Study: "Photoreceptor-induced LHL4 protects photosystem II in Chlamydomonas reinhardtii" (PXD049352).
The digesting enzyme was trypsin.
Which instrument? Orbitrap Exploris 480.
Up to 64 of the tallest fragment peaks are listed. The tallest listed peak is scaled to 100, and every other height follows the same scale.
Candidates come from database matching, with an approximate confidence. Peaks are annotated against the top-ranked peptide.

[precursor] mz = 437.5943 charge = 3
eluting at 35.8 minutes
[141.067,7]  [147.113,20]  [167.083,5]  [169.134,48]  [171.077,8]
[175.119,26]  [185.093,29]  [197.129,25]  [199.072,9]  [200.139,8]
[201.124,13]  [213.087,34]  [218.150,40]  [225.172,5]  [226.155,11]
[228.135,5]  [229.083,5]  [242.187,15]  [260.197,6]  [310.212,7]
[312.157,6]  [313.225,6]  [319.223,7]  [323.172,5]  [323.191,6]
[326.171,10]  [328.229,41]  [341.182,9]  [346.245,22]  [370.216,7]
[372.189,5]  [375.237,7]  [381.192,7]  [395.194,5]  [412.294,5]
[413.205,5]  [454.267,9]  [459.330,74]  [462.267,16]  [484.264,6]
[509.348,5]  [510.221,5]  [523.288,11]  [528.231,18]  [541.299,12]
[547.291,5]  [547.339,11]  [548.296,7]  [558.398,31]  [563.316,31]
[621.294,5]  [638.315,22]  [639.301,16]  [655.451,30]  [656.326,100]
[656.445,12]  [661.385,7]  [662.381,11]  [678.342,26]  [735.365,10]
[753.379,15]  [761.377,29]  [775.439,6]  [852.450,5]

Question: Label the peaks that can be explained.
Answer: 147.11: y1 +K; 218.15: y2 +A; 346.25: y3 +K; 459.33: y4 +L; 558.40: y5 +V; 655.45: y6 +P; 328.23: y6^2; 226.16: b2 +KP; 341.18: b3 +D; 454.27: b4 +L; 541.30: b5 +S; 656.33: b6 +D; 753.38: b7 +P; 852.45: b8 +V; 200.14: y2-H2O; 201.12: y2-NH3; 323.17: b3-H2O; 523.29: b5-H2O; 638.32: b6-H2O; 639.30: b6-NH3; 735.37: b7-H2O; 169.13: internal-PV-CO; 185.09: internal-PD-CO; 197.13: internal-PV; 213.09: internal-PD; 242.19: internal-LK; 310.21: internal-PVL; 312.16: internal-DPV; 313.23: internal-LKA; 326.17: internal-PDL; 412.29: internal-VLKA; 413.21: internal-PDLS; 509.35: internal-PVLKA; 528.23: internal-PDLSD

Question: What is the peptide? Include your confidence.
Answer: KPDLSDPVLKAK
Confidence in the match: 99%

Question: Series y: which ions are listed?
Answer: y1, y2, y3, y4, y5 and y6.

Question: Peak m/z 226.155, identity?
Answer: The peak at m/z 226.155 is b2: the first 2 residues (KP), charge 1+.

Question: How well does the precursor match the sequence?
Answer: Computed m/z 437.5941, giving +0.4 ppm error.

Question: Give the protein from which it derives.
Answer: Cytochrome b6-f complex subunit 4 (petD, P23230), residues 6 to 17.